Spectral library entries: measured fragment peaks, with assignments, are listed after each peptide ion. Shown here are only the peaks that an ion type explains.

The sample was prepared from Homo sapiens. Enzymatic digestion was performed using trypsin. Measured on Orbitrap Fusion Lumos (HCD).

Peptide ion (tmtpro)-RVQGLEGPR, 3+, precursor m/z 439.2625
158.092  15 y1-NH3+
175.119  65 y1+
231.161  9 b1++
255.145  36 y2-NH3+
272.171  9 y2+
305.214  7 tag ion
312.166  30 y3-NH3+
329.192  100 y3+
364.722  6 b4-NH3++
373.235  9 b4++
429.777  14 b5++
441.208  7 y4-NH3+
458.235  32 y4+
494.298  41 b6++
513.803  7 b7-H2O++
522.809  58 b7++
543.356  20 b2-NH3+
560.383  9 b2+
571.317  35 y5+
628.339  59 y6+
728.436  18 b4-NH3+
738.387  7 y7-H2O+
739.371  25 y7-NH3+
756.397  39 y7+
855.465  61 y8+
Chance of being right: 0.99

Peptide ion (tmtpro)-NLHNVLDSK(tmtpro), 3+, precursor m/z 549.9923
305.214  78 tag ion
335.203  44 b3++
392.225  96 b4++
419.255  14 b1+
441.759  17 b5++
451.320  100 y1+
504.346  10 a2+
532.341  51 b2+
538.351  25 y2+
615.361  13 y8++
653.377  29 y3+
766.461  30 y4+
1229.712  10 y8+
Chance of being right: 0.99

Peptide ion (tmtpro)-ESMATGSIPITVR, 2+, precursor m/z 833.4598
175.119  100 y1+
274.187  13 y2+
294.180  17 int PIT-H2O
305.214  21 tag ion
312.191  30 int PIT
358.208  19 y3-NH3+
375.234  17 y3+
393.249  13 y7++
406.262  19 a1+
434.256  46 b1+
521.289  31 b2+
568.344  35 y5-NH3+
585.371  62 y5+
652.328  26 b3+
698.454  11 y6+
723.366  29 b4+
824.412  15 b5+
824.955  11 prec-NH3++
842.508  20 y8+
843.509  21 y8+ isotope
881.435  12 b6+
943.556  17 y9+
950.457  30 b7-H2O+
968.466  45 b7+
1014.590  21 y10+
1063.538  18 b8-H2O+
1081.550  16 b8+
1232.664  35 y12+
Chance of being right: 0.99

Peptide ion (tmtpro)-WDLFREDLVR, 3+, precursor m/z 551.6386
120.081  15 imm. F
158.092  6 y1-NH3+
159.091  7 imm. W
175.119  46 y1+
257.160  4 y2-NH3+
305.214  5 tag ion
387.271  43 y3+
467.758  4 y7++
491.294  5 b1+
502.298  9 y4+
524.300  100 y8++
581.813  5 y9++
606.320  53 b2+
631.339  15 y5+
633.825  63 b7++
690.367  21 b8++
719.404  14 b3+
739.895  11 b9++
770.414  16 y6-NH3+
917.481  18 y7-NH3+
1030.565  6 y8-NH3+
1145.591  16 y9-NH3+
Chance of being right: 0.99